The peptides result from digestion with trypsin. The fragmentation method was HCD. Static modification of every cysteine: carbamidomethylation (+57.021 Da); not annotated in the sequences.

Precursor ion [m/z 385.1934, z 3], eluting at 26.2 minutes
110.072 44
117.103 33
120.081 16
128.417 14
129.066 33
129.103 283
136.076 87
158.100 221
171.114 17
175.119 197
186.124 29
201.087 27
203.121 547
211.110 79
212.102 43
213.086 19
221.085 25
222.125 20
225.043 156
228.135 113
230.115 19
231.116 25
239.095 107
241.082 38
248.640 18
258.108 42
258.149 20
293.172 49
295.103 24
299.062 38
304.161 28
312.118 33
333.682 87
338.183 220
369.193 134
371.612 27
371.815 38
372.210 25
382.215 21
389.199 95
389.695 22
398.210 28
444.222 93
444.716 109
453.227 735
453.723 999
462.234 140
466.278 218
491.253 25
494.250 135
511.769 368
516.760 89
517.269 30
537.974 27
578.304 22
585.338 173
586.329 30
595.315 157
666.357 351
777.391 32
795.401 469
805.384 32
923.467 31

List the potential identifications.
MVQEAERYK (high, 99%)

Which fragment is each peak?
453.72 [y7-NH3²⁺]; 453.23 [y7-H2O²⁺]; 203.12 [a2]; 795.40 [y6]; 511.77 [y8²⁺]; 666.36 [y5]; 129.10 [y1-H2O]; 466.28 [y3]; 595.32 [y4]; 462.23 [y7²⁺]; 228.14 [VQ internal]; 389.20 [y6-H2O²⁺]; 136.08 [imm Y]; 333.68 [y5²⁺]; 258.11 [QE internal]; 777.39 [y6-H2O]; 923.47 [y7]; 398.21 [y6²⁺]; 201.09 [EA internal]; 231.12 [b2]; 389.70 [y6-NH3²⁺]; 230.12 [QE-CO internal]